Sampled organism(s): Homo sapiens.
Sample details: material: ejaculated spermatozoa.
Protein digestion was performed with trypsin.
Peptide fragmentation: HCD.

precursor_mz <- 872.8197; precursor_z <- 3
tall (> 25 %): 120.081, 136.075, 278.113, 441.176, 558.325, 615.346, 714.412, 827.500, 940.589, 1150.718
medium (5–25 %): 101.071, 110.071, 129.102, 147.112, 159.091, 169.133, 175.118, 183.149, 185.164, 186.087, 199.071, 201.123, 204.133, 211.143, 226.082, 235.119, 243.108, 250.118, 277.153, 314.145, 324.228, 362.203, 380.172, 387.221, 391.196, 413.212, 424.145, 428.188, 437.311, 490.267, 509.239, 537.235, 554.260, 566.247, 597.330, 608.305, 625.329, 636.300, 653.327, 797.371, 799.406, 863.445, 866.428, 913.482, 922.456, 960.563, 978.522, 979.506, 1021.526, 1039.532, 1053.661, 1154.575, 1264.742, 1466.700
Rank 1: YNYLVSSLVANQNPILLVGPVGTGK [99%]
Modifications: none
Formula: C120H194N30O35
Monoisotopic mass: 2615.4323 Da
Mass error: +1.9 ppm
Bonds covered: 16 of 24
Protein match: Dynein axonemal heavy chain 2 (DNAH2, Q9P225)
Protein's organism: Homo sapiens
Measured neutral mass: 2615.437 Da
Residues whose order the peaks leave open: Y1-N2, S6-V9, A10-Q12, P20-V21, G22-T23
Explained peaks:
* 101.071 = immonium Q
* 129.102 = y1-H2O
* 136.075 = immonium Y
* 147.112 = y1
* 183.149 = PI-CO internal
* 186.087 = AN internal
* 201.123 = SL internal
* 204.133 = y2
* 211.143 = PI internal
* 243.108 = NQ internal
* 250.118 = a2
* 277.153 = YL internal
* 278.113 = b2
* 314.145 = ANQ internal
* 324.228 = PIL internal
* 362.203 = y4
* 387.221 = LVSS internal
* 391.196 = NYL internal
* 413.212 = VANQ internal
* 424.145 = b3-NH3
* 428.188 = ANQN internal
* 437.311 = PILL internal
* 441.176 = b3
* 490.267 = NYLV internal
* 537.235 = b4-NH3
* 554.260 = b4
* 558.325 = y6
* 597.330 = y7-H2O
* 615.346 = y7
* 625.329 = a5
* 636.300 = b5-NH3
* 653.327 = b5
* 714.412 = y8
* 827.500 = y9
* 922.456 = b8-H2O
* 940.589 = y10
* 1021.526 = b9-H2O
* 1039.532 = b9
* 1053.661 = y11
* 1150.718 = y12
* 1264.742 = y13